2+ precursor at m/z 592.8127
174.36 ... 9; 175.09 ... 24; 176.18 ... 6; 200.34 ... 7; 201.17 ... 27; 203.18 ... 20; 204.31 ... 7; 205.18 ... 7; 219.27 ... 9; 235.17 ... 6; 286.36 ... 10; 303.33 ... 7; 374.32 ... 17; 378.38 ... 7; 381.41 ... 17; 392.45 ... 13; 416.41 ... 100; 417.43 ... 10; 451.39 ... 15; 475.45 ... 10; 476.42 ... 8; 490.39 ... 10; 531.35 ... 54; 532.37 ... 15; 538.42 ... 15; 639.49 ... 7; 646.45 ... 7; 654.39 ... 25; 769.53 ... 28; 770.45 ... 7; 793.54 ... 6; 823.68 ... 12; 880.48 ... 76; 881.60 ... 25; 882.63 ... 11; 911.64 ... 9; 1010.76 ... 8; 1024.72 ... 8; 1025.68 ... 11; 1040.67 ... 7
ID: [iTRAQ8plex]-SFDDLQR
Match probability: 99%
Mods: an iTRAQ 8-plex tag on the N-terminus
Molecular formula: C44[13C]7H81N14[15N]O17
Precursor error: -2.7 ppm
Stretches of unproven order: none
Fragment ions: y1 at 175.09 | y2-NH3 at 286.36 | y2 at 303.33 | b1 at 392.45 | y3 at 416.41 | y3 isotope at 417.43 | y4 at 531.35 | y4 isotope at 532.37 | y5 at 646.45 | b3 at 654.39 | b4 at 769.53 | b4 isotope at 770.45 | y6 at 793.54 | b6 at 1010.76

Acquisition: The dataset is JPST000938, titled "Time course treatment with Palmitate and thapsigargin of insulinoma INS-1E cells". In terms of species, the sample is from Rattus rattus. Sample conditions: material: INS-1E insulinoma cells; strain: INS-1E. Cleavage enzyme: trypsin. Run on LTQ Orbitrap Velos, fragmented with CID. Fragment m/z values are accurate only to about 0.5.